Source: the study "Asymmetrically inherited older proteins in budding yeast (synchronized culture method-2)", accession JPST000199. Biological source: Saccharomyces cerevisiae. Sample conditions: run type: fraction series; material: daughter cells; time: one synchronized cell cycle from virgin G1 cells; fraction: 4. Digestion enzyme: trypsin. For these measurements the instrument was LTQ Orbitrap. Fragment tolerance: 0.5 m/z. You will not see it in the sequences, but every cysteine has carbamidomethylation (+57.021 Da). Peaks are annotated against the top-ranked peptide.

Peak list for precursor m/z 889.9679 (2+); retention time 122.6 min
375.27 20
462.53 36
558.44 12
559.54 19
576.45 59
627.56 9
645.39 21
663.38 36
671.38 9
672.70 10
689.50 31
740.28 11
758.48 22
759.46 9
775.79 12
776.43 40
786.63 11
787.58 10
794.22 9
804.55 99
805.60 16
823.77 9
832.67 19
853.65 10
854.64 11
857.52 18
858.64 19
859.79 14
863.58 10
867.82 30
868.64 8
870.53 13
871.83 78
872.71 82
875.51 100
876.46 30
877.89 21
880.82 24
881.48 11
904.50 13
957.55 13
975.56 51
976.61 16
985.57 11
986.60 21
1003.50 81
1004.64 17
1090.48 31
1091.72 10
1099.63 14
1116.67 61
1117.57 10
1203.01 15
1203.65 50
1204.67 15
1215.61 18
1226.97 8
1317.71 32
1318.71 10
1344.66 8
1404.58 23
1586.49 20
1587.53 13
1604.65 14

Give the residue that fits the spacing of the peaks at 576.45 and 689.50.
Observed 113.05, residue mass 113.08, matched to leucine or isoleucine (L/I).

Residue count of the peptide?
16 residues long.

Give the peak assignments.
y3 at 375.27 | y5 at 576.45 | b6-H2O at 645.39 | b6 at 663.38 | y6-H2O at 671.38 | y6 at 689.50 | b7-H2O at 758.48 | b7-H2O+i at 759.46 | b7 at 776.43 | y7 at 804.55 | y7+i at 805.60 | y8-H2O at 857.52 | y8 at 875.51 | y8+i at 876.46 | b8 at 904.50 | b9-H2O at 957.55 | b9 at 975.56 | b9+i at 976.61 | y9-H2O at 985.57 | y9 at 1003.50 | y9+i at 1004.64 | b10 at 1090.48 | y10-NH3 at 1099.63 | y10 at 1116.67 | y10+i at 1117.57 | b11 at 1203.65 | b11+i at 1204.67 | y11 at 1215.61 | b12 at 1317.71 | b12+i at 1318.71 | y12 at 1344.66

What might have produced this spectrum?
{"SSFLEVIQADLNSSIR": "99%"}

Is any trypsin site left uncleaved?
There are none.

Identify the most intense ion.
The peak at m/z 875.51 is the ion y8, which here means the last 8 residues (ADLNSSIR), charge 1+.